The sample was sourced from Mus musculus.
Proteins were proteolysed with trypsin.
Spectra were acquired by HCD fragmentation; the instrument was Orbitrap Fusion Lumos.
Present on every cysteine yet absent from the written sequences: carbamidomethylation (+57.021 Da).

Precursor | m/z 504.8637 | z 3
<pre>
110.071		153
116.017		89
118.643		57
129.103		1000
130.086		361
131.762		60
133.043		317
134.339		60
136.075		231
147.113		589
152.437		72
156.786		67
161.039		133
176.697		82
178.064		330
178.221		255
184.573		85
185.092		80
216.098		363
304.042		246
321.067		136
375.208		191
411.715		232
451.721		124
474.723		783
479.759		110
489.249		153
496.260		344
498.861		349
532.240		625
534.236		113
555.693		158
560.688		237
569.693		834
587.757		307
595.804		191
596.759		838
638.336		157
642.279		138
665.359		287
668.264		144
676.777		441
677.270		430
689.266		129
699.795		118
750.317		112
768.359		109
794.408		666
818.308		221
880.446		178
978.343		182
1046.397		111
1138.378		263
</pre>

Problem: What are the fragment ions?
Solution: 129.103 y1-H2O+ | 596.759 y10++ | 569.693 b9++ | 474.723 y8++ | 532.240 y9++ | 147.113 y1+ | 676.777 y11++ | 130.086 y1-NH3+ | 498.861 precursor-H2O+++ | 133.043 a1+ | 587.757 y10-H2O++ | 1138.378 b9+ | 560.688 b9-H2O++ | 375.208 y3+ | 489.249 y4+ | 668.264 y11-NH3++ | 321.067 b2+

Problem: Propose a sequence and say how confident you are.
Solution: CCEDGMRDNPMK
Confidence in the match: almost certain, 99%

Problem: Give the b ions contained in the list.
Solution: b2 and b9.